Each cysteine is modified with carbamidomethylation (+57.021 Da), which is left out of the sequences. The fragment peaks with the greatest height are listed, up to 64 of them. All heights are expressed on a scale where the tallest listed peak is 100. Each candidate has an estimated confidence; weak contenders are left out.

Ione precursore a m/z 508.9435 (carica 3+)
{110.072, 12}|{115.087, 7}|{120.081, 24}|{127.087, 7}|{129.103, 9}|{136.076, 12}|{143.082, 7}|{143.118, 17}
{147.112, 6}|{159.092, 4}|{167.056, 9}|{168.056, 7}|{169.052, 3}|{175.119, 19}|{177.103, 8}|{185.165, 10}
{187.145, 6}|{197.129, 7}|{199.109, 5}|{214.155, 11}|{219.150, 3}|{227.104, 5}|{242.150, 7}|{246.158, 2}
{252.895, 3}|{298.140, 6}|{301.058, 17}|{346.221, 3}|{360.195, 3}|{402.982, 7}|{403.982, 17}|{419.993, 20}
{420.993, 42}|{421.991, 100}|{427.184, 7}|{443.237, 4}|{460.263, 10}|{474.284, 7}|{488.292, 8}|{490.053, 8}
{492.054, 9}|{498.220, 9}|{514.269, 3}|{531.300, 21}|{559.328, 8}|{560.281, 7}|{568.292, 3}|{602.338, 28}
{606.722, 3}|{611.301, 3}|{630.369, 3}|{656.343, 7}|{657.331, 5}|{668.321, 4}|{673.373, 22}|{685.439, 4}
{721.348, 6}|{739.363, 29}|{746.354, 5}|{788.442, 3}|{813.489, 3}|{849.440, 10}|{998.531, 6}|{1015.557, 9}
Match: QLPEAEALAAANK[+43.0058]R (confidence 90%)
Modifications: carbamylation on K13
Formula: C64H109N21O22
Theoretical neutral mass: 1523.8056 Da
Precursor error: +2.0 ppm
Bonds covered: 9 of 13
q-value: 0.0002
Neutral mass: 1523.809 Da
Order taken from the database: Q1-L2, P3-E6
Peak annotations: 175.12 y1+ | 346.22 y2+ | 460.26 y3+ | 531.30 y4+ | 602.34 y5+ | 673.37 y6+ | 242.15 b2+ | 668.32 b6+ | 739.36 b7+ | 443.24 y3-NH3+ | 514.27 y4-NH3+ | 656.34 y6-NH3+ | 721.35 b7-H2O+ | 214.16 a2+ | 298.14 int PEA | 427.18 int PEAE | 498.22 int PEAEA | 611.30 int PEAEAL

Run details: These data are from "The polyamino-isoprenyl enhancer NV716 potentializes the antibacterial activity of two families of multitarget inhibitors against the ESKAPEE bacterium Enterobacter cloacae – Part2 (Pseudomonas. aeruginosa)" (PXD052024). organism=Pseudomonas aeruginosa BWHPSA046. Recorded for this sample: strain: PAO1; material: total cell lysate; extract: streptavidin enrichment of desthiobiotin-clicked proteins. Cleavage enzyme: trypsin. Instrument: Q Exactive Plus. The software merged each recognised isotope cluster into one peak at charge 1.